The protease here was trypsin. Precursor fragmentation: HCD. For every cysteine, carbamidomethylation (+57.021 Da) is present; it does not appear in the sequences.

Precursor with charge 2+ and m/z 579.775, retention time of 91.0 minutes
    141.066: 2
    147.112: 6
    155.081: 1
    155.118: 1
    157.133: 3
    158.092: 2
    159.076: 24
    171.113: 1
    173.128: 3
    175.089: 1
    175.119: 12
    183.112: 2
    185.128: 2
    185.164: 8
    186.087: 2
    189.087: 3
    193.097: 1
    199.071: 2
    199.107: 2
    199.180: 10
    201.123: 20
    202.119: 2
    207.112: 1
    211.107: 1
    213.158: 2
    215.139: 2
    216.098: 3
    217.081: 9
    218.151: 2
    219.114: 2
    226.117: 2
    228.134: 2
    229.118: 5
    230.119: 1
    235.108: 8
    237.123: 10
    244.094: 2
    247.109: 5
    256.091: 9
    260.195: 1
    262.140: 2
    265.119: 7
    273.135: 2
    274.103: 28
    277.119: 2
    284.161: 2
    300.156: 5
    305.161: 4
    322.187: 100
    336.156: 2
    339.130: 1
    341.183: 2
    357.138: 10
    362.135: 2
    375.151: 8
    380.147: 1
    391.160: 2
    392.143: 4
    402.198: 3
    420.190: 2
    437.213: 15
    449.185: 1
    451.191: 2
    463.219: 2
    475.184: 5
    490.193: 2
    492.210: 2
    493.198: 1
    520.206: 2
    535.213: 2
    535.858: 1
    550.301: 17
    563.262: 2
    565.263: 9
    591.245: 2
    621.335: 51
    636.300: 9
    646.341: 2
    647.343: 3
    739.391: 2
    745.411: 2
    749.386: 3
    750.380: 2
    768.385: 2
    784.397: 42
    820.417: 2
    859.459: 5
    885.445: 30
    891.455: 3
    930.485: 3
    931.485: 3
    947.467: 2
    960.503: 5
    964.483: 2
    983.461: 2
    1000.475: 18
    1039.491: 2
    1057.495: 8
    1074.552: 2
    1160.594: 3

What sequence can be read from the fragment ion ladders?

Precursor m/z = 579.775, charge = 2+, neutral mass = 1157.535 Da.

Series: y; read from: C-terminus; start: water plus a proton (19.018):
y1 175.119: +156.101 = R
y2 322.187: +147.068 = F
y3 437.213: +115.026 = D
y4 550.301: +113.088 = L/I
y5 621.335: +71.034 = A
y6 784.397: +163.062 = Y
y7 885.445: +101.048 = T
y8 1000.475: +115.030 = D
y9 1057.495: +57.020 = G
From the final y ion to the full peptide (MH+): 101.05 = T

b fragments, read from the N-terminus, starting with one proton (1.007):
b2 159.076: +158.069 = possibly A + S, or G + T
b3 274.103: +115.027 = D
b4 375.151: +101.048 = T

We match the spectrum to TGDTYAIDFR, calculated mass 1157.535 Da. The mass differences alone cannot distinguish L from I.

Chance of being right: 99%
Labelled peaks: y(1) = 175.12; y(2) = 322.19; y(3) = 437.21; y(4) = 550.30; y(5) = 621.34; y(6) = 784.40; y(7) = 885.45; y(8) = 1000.48; y(9) = 1057.50; b(2) = 159.08; b(3) = 274.10; b(4) = 375.15; y(1)-NH3 = 158.09; y(2)-NH3 = 305.16; y(3)-NH3 = 420.19; y(9)-H2O = 1039.49; b(2)-H2O = 141.07; b(3)-H2O = 256.09; b(4)-H2O = 357.14; b(5)-H2O = 520.21; b(6)-H2O = 591.25; internal AI-CO = 157.13; internal AI = 185.13; internal DT-CO = 189.09; internal DT-H2O = 199.07; internal ID-CO = 201.12; internal YA-CO = 207.11; internal DT = 217.08; internal ID = 229.12; internal YA = 235.11; internal TY-CO = 237.12; internal TY-H2O = 247.11; internal TY = 265.12; internal AID = 300.16; internal TYA = 336.16; internal DTY-H2O = 362.14; internal DTY = 380.15; internal YAID = 463.22